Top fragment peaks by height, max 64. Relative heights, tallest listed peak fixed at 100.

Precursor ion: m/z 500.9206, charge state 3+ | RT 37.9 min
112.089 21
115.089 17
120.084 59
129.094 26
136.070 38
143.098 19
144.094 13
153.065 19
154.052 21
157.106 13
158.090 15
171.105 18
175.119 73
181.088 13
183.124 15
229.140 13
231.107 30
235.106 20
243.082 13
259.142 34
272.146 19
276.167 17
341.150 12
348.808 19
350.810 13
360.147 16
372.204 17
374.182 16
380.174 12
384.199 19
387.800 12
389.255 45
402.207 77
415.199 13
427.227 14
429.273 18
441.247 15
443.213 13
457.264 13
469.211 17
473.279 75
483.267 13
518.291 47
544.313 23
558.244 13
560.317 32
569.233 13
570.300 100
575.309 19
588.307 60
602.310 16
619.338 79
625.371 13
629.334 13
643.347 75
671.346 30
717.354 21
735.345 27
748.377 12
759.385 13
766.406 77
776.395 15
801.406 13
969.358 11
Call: RASSVSM(+15.99)FTEITR (99%)
PTMs: oxidation on M7 | Molecular formula: C62H105N19O22S | Calculated monoisotopic mass: 1499.7402 Da | Precursor mass error: -0.2 ppm | Backbone bonds with an ion: 8 of 12 | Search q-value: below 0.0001 | Protein: Large ribosomal subunit protein uL2 (rplB, Q8NT05) | Protein positions: 14-26 | Species: Corynebacterium glutamicum | Order not fixed by the main ion series: R1-S3, V5-S6, E10-I11
Fragment ions:
- 157.11: y1-H2O
- 158.09: b3++
- 175.12: y1
- 259.14: y2-NH3
- 276.17: y2
- 384.20: b4-H2O
- 402.21: b4
- 483.27: b5-H2O
- 518.29: y4
- 570.30: b6-H2O
- 588.31: b6
- 602.31: y5-NH3
- 619.34: y5
- 671.35: b7-CH4SO
- 735.35: b7
- 766.41: y6

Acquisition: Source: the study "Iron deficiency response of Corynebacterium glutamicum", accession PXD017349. Source organism: Corynebacterium glutamicum ATCC 13032. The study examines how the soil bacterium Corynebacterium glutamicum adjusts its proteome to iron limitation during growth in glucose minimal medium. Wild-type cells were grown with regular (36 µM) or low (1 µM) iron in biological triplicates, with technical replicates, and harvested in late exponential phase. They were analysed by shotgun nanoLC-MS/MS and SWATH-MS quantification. The sample: strain: ATCC 13032; genotype: wild type; material: cells; medium: glucose minimal medium; time: late exponential phase; treatment: regular iron; dose: 36 µM iron. Protein cleavage by trypsin. Instrument for these spectra: TripleTOF 6600.